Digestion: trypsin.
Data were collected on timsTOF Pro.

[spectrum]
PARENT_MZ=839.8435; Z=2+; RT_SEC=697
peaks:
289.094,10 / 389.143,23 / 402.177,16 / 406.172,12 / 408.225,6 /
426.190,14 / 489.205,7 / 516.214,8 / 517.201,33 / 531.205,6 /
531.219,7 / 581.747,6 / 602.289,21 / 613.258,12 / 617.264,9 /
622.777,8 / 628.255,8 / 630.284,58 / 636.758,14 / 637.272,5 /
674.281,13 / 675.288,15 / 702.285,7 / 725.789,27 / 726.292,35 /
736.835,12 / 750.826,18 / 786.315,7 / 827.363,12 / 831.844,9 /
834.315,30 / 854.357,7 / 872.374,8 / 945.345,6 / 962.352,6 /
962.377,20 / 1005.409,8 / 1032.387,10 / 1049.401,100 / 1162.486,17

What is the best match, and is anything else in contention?
VEC[+57.0215]QISQC[+57.0215]GTHTVC[+57.0215]
Confidence: 0.99

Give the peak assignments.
{"289.094": "int. C[+57.0215]Q", "389.143": "b3", "402.177": "int. C[+57.0215]QI", "489.205": "a4", "516.214": "y4", "517.201": "b4", "531.219": "int. EC[+57.0215]QI", "581.747": "y10++", "602.289": "a5", "613.258": "b5-NH3", "617.264": "y5", "630.284": "b5", "674.281": "y6", "725.789": "y12++", "726.292": "y12++ iso1", "750.826": "b13++", "827.363": "b7-H2O", "834.315": "y7", "945.345": "y8-NH3", "962.377": "y8", "1005.409": "b8", "1032.387": "y9-NH3", "1049.401": "y9", "1162.486": "y10"}

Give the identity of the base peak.
The ion observed at m/z 1049.401 is y9. It represents the last 9 residues (SQCGTHTVC), charge 1+.

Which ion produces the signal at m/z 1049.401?
That's y9 at m/z 1049.401, in other words the last 9 residues (SQCGTHTVC), charge 1+.